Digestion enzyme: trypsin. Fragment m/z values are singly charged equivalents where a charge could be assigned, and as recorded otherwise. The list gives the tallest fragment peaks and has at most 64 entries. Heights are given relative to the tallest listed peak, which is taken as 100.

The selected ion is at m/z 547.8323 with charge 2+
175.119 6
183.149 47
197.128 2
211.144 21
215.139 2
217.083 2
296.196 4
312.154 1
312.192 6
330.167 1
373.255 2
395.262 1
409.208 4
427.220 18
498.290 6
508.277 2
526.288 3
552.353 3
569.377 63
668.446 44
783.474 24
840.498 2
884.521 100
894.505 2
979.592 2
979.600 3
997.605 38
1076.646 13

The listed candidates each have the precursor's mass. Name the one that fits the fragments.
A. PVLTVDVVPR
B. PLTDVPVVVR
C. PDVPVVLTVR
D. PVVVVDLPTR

It is B, PLTDVPVVVR.

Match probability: 99%
Interpreted peaks:
175.119 → y1
183.149 → a2
197.128 → int(VP)
211.144 → b2
215.139 → int(LT)
217.083 → int(TD)
296.196 → int(VPV)
312.154 → int(DVP)
312.192 → b3
330.167 → int(LTD)
373.255 → y3
395.262 → int(VPVV)
409.208 → b4-H2O
427.220 → b4
498.290 → a5
508.277 → b5-H2O
526.288 → b5
552.353 → y5-NH3
569.377 → y5
668.446 → y6
783.474 → y7
884.521 → y8
979.592 → y9-H2O
997.605 → y9